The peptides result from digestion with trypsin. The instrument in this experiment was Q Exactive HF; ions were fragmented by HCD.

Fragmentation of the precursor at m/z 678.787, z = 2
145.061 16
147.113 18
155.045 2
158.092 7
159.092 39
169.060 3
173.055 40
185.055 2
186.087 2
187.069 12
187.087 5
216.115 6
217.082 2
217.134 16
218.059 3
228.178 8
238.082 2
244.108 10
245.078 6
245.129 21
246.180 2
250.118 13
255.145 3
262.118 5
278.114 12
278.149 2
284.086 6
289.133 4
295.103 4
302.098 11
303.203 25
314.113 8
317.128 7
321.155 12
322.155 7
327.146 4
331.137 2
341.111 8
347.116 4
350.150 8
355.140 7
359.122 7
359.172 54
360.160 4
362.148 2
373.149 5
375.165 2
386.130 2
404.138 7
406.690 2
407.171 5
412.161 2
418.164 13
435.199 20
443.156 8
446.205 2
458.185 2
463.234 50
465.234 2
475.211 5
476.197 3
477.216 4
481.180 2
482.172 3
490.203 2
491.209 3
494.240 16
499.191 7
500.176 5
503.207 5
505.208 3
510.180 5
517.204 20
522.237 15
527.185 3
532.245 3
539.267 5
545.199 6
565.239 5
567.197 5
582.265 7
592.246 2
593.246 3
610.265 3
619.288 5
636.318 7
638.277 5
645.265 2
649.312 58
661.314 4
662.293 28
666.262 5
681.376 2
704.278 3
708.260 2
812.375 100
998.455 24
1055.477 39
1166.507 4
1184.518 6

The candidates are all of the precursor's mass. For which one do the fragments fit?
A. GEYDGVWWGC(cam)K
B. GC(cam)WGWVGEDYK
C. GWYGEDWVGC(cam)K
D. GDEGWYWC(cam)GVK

D. Matched ions (b and y): 2 for A, 4 for B, 7 for C and 15 for D.

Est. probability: 99%
Fragment annotation:
147.113 → y(1)
246.180 → y(2)
303.203 → y(3)
463.234 → y(4)
649.312 → y(5)
812.375 → y(6)
406.690 → y(6) 2+
998.455 → y(7)
1055.477 → y(8)
1184.518 → y(9)
173.055 → b(2)
302.098 → b(3)
359.122 → b(4)
545.199 → b(5)
708.260 → b(6)
446.205 → y(4)-NH3
1166.507 → y(9)-H2O
155.045 → b(2)-H2O
284.086 → b(3)-H2O
341.111 → b(4)-H2O
527.185 → b(5)-H2O
145.061 → a(2)
517.204 → a(5)
216.115 → internal GW-CO
217.082 → internal DE-CO
218.059 → internal C(cam)G
244.108 → internal GW
245.078 → internal DE
317.128 → internal C(cam)GV
322.155 → internal WY-CO
347.116 → internal WC(cam)
350.150 → internal WY
355.140 → internal EGW-H2O
373.149 → internal EGW
404.138 → internal WC(cam)G
407.171 → internal GWY
503.207 → internal WC(cam)GV
510.180 → internal YWC(cam)
593.246 → internal GWYW
159.092 → imm. W